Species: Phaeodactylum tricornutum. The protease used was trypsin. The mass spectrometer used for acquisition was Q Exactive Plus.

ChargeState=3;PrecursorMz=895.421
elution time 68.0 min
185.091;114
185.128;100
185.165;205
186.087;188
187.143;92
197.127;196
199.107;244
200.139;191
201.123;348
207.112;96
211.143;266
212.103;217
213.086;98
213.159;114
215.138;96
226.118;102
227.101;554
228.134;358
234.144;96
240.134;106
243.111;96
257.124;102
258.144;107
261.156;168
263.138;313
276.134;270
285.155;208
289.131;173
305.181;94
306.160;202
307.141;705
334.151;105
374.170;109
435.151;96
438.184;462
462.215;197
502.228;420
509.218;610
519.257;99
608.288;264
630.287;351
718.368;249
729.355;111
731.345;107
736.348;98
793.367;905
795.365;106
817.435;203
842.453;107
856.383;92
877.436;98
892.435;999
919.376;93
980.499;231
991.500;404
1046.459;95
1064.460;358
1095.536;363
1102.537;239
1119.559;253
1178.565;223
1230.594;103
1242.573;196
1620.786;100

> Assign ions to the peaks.
186.087 is internal GQ; 199.107 is internal PE-CO; 200.139 is internal QV-CO; 226.118 is internal QP; 227.101 is internal PE; 228.134 is internal QV; 257.124 is internal QQ; 276.134 is internal FQ; 285.155 is internal VGQ; 289.131 is y(2)-H2O; 306.160 is a(2); 307.141 is y(2); 334.151 is b(2); 374.170 is internal PEF; 438.184 is y(3); 462.215 is b(3); 502.228 is internal QPEF; 509.218 is y(4); 608.288 is y(5); 630.287 is internal PEFQQ; 729.355 is internal PEFQQV; 736.348 is y(6); 793.367 is y(7); 892.435 is y(8); 919.376 is b(7)-NH3; 991.500 is y(9); 1046.459 is b(8)-H2O; 1064.460 is b(8); 1102.537 is y(10)-NH3; 1119.559 is y(10); 1230.594 is y(11)-NH3; 1620.786 is y(14)

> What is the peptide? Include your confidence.
- WFQTC(cam)VNQPEFQQVVGQVAMC(cam)K: firm, 99%

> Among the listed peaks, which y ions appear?
y2, y3, y4, y5, y6, y7, y8, y9, y10 and y14.